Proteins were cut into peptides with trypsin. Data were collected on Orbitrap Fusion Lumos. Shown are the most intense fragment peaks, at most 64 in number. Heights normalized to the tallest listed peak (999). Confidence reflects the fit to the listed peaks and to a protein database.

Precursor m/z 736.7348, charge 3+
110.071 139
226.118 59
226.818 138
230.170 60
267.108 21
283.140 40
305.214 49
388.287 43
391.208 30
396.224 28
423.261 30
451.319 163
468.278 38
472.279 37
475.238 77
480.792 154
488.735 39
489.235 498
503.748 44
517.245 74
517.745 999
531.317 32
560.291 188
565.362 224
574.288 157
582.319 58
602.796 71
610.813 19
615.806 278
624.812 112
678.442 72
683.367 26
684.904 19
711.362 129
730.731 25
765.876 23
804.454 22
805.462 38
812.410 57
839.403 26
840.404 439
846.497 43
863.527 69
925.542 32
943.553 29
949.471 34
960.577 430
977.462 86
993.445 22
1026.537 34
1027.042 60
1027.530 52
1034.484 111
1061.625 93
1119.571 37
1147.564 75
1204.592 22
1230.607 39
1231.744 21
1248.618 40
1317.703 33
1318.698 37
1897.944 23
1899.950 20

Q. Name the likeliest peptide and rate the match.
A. [+304.2071]-YNEEHGITPQGLNK[+304.2071]
Certainty: confident, 99%

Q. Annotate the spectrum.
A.
- 451.319: y(1)
- 565.362: y(2)
- 678.442: y(3)
- 863.527: y(5)
- 960.577: y(6)
- 480.792: y(6) 2+
- 1061.625: y(7)
- 531.317: y(7) 2+
- 684.904: y(10) 2+
- 468.278: b(1)
- 582.319: b(2)
- 711.362: b(3)
- 840.404: b(4)
- 977.462: b(5)
- 489.235: b(5) 2+
- 1034.484: b(6)
- 517.745: b(6) 2+
- 1147.564: b(7)
- 574.288: b(7) 2+
- 1248.618: b(8)
- 624.812: b(8) 2+
- 765.876: b(11) 2+
- 846.497: y(5)-NH3
- 943.553: y(6)-NH3
- 472.279: y(6)-NH3 2+
- 1230.607: b(8)-H2O
- 615.806: b(8)-H2O 2+
- 683.367: a(3)
- 812.410: a(4)
- 949.471: a(5)
- 1119.571: a(7)
- 730.731: prec-H2O 3+
- 226.118: int(PQ)
- 267.108: int(EH)
- 283.140: int(PQG)
- 396.224: int(PQGL)
- 110.071: imm(H)
- 305.214: whole tag

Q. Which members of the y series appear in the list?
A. y1, y2, y3, y5, y6, y7 and y10.

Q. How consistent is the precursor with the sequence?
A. That is an error of -0.3 ppm, since the calculated m/z is 736.7350.

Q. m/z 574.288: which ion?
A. m/z 574.288 is labelled b(7) 2+, which refers to the first 7 residues (YNEEHGI), charge 2+.

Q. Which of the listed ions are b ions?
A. b1, b2, b3, b4, b5, b6, b7, b8 and b11.